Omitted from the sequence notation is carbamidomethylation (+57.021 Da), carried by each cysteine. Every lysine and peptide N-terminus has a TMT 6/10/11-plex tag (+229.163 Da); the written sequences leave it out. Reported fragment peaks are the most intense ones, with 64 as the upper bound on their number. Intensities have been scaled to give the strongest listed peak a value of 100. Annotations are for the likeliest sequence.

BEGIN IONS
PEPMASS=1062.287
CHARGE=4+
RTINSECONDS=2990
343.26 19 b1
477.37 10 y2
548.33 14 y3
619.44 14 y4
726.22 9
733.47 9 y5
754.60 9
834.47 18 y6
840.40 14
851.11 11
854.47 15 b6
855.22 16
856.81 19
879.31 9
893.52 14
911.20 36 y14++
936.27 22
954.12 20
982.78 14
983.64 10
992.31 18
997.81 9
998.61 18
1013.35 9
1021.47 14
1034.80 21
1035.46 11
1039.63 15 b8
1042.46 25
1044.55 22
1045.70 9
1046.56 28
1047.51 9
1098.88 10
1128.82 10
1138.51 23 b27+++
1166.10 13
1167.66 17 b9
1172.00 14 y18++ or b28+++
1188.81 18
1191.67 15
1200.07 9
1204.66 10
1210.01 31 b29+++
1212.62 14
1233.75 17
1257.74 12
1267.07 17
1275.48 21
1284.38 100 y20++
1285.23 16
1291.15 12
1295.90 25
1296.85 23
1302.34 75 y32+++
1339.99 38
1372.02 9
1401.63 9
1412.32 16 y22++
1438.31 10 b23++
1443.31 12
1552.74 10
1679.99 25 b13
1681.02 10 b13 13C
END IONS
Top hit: IPQGTQQGQQQQQPQQQQHPSQHVM[Oxidation]QYTNAATK
How sure: 99%
Competing matches: none
Mods: oxidation on M25
Chemical formula: C173[13C]8H287N55[15N]2O59S
Share of listed intensity explained: 41%
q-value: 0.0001
Protein match: Transcription factor 20 (TCF20, Q9UGU0)
Position in protein: 305-337
Residues whose order the peaks leave open: P2-Q6, Q7-G8, P14-H19, P20-H23, V24-Y27, T32-K33

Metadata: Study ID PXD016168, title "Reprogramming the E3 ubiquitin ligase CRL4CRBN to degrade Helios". Sample from Homo sapiens. Digestion was done with trypsin. For these measurements the instrument was Orbitrap Fusion Lumos and fragmentation was done by CID. Fragment m/z values are accurate only to about 0.5.